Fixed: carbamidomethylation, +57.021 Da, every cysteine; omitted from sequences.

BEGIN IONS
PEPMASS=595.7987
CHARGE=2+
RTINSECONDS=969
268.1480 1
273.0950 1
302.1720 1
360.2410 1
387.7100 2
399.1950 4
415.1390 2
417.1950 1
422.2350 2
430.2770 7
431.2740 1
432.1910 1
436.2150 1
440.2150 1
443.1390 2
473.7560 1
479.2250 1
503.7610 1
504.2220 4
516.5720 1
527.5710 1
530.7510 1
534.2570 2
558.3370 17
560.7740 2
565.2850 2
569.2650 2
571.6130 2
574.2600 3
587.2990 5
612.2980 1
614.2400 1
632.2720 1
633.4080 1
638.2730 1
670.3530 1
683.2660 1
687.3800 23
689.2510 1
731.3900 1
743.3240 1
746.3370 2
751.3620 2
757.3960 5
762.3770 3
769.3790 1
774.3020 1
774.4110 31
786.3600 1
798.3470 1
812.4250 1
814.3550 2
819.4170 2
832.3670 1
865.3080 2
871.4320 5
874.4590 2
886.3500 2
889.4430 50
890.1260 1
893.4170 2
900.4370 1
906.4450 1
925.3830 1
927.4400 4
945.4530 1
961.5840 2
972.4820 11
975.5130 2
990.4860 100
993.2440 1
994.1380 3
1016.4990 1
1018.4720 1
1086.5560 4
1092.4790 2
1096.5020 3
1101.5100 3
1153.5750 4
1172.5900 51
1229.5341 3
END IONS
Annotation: b3 302.1720; y7^2+ 387.7100; b4 417.1950; y4 430.2770; y8-H2O^2+ 436.2150; y5 558.3370; precursor-NH3^2+ 587.2990; y6-NH3 670.3530; y6 687.3800; b7-H2O 743.3240; y7 774.4110; b8-H2O 814.3550; b8 832.3670; y8-H2O 871.4320; y8 889.4430; b9-H2O 927.4400; b9 945.4530; y9-H2O 972.4820; y9 990.4860; b10 1016.4990; y10-NH3 1086.5560
Proposed peptide: SLTDSEQALAR (prob. 90%)
Chemical formula: C48H83N15O20 | Explained intensity: 63% | Bonds covered: 9 of 10 | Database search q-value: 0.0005 | Neutral mass: 1189.583 Da | Order not fixed by the main ion series: S1-L2

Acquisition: Material from Phytophthora nicotianae was analysed. Proteolytic enzyme: trypsin. Data acquired on timsTOF Pro.